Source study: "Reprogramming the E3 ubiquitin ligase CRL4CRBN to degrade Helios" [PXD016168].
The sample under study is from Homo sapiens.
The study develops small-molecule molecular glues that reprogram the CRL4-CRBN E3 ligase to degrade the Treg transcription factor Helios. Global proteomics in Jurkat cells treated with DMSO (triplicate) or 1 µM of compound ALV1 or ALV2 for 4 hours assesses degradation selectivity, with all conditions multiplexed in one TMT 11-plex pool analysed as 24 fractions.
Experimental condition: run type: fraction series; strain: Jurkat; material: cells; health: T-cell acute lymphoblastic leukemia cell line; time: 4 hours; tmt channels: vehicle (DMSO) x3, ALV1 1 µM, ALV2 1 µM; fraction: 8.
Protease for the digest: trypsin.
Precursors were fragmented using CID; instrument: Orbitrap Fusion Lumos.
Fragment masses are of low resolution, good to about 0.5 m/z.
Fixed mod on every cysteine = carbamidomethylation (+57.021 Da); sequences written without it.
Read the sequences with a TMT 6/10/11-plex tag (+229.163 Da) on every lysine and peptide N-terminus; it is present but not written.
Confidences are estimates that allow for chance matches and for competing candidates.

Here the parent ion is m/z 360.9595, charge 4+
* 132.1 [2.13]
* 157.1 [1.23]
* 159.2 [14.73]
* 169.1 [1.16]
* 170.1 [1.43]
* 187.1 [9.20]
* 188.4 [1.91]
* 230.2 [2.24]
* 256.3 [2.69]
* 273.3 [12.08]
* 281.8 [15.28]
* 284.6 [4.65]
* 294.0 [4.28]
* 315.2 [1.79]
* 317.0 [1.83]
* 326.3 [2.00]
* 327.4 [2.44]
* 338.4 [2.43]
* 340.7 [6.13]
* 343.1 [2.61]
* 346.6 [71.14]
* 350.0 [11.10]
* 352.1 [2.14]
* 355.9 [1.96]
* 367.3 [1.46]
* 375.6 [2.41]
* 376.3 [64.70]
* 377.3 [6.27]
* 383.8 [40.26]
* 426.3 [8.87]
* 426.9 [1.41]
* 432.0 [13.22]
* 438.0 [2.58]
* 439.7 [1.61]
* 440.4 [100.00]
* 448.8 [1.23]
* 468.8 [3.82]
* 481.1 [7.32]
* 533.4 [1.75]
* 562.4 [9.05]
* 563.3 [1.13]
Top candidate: HFHDLWK, probability 0.98
PTMs: only the fixed ones; Monoisotopic mass: 1439.8079 Da; Share of listed intensity explained: 57%; Cleavages seen: 4 of 6; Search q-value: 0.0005; Protein match: Kelch domain-containing protein 3 (KLHDC3, Q9BQ90); Position in protein: 264-270; Neutral mass: 1439.809 Da
What each peak is: [(376.3, "y1"), (562.4, "y2"), (281.8, "y2²⁺"), (338.4, "y3²⁺"), (326.3, "b3²⁺"), (383.8, "b4²⁺"), (440.4, "b5²⁺"), (159.2, "immonium W"), (377.3, "y1 iso1"), (563.3, "y2 iso1")]